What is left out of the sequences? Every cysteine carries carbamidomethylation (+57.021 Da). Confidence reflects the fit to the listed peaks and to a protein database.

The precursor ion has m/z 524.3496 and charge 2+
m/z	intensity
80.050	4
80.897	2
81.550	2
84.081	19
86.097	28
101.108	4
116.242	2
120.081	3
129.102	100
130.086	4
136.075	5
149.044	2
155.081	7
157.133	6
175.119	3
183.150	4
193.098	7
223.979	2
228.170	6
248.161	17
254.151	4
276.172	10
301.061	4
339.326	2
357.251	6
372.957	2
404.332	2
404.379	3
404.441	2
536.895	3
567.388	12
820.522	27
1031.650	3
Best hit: KVPGVPLPIK (90%)
Modified residues: none
Formula: C51H90N12O11
Monoisotopic mass: 1046.6852 Da
Explained intensity: 68%
Cleavages seen: 3 of 9
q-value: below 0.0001
Protein: Uncharacterized protein (NVIE_022030, A0A060HIR4)
Position in protein: 233-242
Order taken from the database: K1-V2, P3-V5, P6-L7, P8-K10
Fragment annotation:
mz,ion
357.251,y3+
567.388,y5+
820.522,y8+
228.170,b2+
129.102,y1-H2O+
130.086,y1-NH3+
101.108,a1+
254.151,int. VPG
84.081,immonium K-NH3
86.097,immonium L/I

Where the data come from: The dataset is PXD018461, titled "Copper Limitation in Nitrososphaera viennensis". The biological material was derived from Nitrososphaera viennensis EN76. Sample conditions: strain: EN76; material: cells; treatment: copper limitation (TETA chelator); time: 13 days; extract: TRIzol protein extract. Proteins were subjected to digestion with trypsin. Measurements were performed with Q Exactive Plus as the instrument. Note that fragments of known charge are reported as if singly charged.